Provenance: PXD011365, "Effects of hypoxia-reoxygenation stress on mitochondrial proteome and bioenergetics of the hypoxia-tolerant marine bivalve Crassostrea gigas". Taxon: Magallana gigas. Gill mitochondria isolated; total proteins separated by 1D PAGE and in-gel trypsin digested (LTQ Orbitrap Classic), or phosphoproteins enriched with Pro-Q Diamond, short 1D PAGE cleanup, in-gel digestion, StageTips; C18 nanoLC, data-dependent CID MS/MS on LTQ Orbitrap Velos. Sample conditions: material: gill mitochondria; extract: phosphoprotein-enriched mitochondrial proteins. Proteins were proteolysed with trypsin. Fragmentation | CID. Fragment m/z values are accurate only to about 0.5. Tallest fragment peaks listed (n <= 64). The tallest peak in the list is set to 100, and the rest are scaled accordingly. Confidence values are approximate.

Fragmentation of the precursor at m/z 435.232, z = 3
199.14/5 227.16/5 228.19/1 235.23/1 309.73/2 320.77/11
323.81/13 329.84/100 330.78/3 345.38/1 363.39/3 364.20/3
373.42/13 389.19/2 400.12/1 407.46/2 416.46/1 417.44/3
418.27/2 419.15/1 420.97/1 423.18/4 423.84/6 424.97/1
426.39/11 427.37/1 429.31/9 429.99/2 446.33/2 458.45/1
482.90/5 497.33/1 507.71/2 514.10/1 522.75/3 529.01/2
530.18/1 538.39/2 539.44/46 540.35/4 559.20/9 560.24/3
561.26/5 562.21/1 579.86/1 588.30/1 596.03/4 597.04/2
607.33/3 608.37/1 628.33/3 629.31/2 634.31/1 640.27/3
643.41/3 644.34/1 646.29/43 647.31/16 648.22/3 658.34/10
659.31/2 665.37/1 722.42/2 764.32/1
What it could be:
- SLENDVSLWLK (confidence 55%)
Fragment matches: 320.77 b6-H2O++ | 323.81 y5++ | 329.84 b6++ | 373.42 y6++ or b7++ | 522.75 b9++ | 559.20 y4 or b5 | 646.29 y5 | 647.31 y5 M+1 | 658.34 b6 | 659.31 b6 M+1